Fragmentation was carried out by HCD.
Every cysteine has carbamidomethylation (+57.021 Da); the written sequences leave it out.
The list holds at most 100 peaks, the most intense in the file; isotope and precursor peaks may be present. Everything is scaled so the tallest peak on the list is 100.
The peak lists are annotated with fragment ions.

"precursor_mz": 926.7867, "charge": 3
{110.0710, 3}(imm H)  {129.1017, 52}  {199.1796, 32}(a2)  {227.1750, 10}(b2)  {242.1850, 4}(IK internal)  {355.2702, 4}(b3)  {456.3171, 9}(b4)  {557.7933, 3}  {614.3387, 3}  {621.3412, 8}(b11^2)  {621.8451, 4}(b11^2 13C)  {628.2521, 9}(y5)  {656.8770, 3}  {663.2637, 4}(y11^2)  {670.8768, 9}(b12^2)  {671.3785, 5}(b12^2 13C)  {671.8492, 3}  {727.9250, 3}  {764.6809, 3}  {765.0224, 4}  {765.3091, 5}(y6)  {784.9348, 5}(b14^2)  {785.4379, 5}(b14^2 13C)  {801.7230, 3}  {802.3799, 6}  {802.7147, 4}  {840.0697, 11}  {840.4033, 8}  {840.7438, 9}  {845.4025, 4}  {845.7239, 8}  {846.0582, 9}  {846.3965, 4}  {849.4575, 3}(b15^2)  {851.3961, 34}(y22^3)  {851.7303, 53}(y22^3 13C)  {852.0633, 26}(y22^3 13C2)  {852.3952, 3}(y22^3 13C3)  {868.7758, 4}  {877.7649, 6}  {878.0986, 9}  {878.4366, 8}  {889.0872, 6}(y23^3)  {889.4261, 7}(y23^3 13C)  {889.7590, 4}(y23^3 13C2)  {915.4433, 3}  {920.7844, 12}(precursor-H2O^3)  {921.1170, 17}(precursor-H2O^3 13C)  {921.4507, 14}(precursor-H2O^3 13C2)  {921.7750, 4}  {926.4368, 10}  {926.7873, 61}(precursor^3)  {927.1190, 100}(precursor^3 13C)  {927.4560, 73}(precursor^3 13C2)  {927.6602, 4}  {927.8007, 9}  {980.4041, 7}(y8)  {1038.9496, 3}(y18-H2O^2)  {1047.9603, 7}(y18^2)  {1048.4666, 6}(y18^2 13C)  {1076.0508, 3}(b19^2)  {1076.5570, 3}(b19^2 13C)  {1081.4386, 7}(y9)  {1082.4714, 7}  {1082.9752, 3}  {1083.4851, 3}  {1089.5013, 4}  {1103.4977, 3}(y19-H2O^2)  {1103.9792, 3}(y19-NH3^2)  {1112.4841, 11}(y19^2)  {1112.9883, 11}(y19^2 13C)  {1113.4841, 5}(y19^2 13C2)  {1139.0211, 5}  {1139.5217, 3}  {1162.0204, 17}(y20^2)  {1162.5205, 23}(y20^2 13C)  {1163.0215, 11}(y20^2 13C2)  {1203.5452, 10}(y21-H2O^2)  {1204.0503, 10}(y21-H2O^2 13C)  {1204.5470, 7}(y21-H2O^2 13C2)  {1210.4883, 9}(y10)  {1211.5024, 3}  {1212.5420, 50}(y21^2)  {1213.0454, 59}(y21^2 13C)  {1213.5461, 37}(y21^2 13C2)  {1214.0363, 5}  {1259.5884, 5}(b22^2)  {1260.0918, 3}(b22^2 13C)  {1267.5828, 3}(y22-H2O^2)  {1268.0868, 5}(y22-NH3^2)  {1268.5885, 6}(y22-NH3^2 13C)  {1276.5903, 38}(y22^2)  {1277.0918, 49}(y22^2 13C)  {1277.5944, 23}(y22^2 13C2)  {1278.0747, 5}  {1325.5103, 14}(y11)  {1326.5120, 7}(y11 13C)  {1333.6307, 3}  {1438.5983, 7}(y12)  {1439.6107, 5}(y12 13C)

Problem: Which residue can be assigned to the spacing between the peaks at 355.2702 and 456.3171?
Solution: A residue mass of 101.0477, that of threonine (T), matches the observed gap of 101.0469.

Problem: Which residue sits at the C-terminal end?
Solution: Glutamate, written E.

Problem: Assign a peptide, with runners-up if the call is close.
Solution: LIKTVETRDGQVIN(+0.98)ETSQHHDDLE
Certainty: 0.99
Could also be: none